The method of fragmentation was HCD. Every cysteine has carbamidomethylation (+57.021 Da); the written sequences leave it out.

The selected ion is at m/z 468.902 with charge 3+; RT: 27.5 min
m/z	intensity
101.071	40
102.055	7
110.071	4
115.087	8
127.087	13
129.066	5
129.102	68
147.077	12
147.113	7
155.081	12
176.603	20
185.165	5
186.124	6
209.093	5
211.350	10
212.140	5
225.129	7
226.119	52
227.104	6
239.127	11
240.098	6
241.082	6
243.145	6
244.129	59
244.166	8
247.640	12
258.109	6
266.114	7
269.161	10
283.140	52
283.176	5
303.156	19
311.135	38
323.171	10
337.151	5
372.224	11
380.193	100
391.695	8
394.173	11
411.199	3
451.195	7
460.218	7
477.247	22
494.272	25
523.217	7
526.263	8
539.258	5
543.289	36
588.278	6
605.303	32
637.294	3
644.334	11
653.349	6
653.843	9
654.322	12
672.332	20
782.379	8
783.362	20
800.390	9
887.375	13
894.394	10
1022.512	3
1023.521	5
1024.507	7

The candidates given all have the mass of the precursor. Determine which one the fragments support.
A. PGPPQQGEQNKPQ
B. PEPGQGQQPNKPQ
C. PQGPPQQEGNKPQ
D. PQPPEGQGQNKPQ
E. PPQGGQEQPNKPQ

Option: C; peptide: PQGPPQQEGNKPQ. The number of matched b and y ions is 8 for A, 6 for B, 12 for C, 6 for D and 6 for E.

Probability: 0.99
What each peak is: 101.07 is immonium Q, 102.06 is immonium E, 127.09 is internal GP-CO, 129.07 is y1-H2O, 147.08 is y1, 155.08 is internal GP, 209.09 is b2-NH3, 226.12 is b2, 227.10 is y2-NH3, 240.10 is internal QE-H2O, 243.15 is internal NK, 244.13 is y2, 258.11 is internal QE, 266.11 is b3-NH3, 283.14 is b3, 323.17 is internal PPQ, 372.22 is y3, 380.19 is b4, 391.70 is y7-H2O^2, 460.22 is b5-NH3, 477.25 is b5, 526.26 is y5-NH3, 543.29 is y5, 588.28 is b6-NH3, 605.30 is b6, 637.29 is internal PPQQEG, 654.32 is y12^2, 672.33 is y6, 782.38 is y7-H2O, 783.36 is y7-NH3, 800.39 is y7